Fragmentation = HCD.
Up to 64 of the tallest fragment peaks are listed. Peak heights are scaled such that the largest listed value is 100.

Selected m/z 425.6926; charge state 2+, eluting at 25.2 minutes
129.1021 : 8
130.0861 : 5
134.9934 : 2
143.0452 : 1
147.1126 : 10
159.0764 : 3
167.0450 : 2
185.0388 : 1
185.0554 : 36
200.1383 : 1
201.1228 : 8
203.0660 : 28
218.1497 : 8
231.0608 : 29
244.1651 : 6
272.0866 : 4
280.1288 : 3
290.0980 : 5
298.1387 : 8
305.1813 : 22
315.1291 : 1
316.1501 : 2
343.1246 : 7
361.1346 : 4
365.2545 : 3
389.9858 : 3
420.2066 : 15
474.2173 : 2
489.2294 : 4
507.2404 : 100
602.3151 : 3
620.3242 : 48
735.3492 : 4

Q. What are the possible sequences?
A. DDISDSAK
Probability correct: 99%

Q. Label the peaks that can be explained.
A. 129.1021 = y1-H2O; 130.0861 = y1-NH3; 147.1126 = y1; 159.0764 = internal SA; 200.1383 = y2-H2O; 201.1228 = y2-NH3; 203.0660 = a2; 218.1497 = y2; 231.0608 = b2; 272.0866 = internal SDS-H2O; 290.0980 = internal SDS; 305.1813 = y3; 316.1501 = a3; 361.1346 = internal SDSA; 420.2066 = y4; 489.2294 = y5-H2O; 507.2404 = y5; 602.3151 = y6-H2O; 620.3242 = y6; 735.3492 = y7

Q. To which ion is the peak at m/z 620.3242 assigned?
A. The signal at m/z 620.3242 is annotated y6: the last 6 residues (ISDSAK), charge 1+.

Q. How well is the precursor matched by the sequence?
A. Theory gives m/z 425.6931; the error is then -1.1 ppm.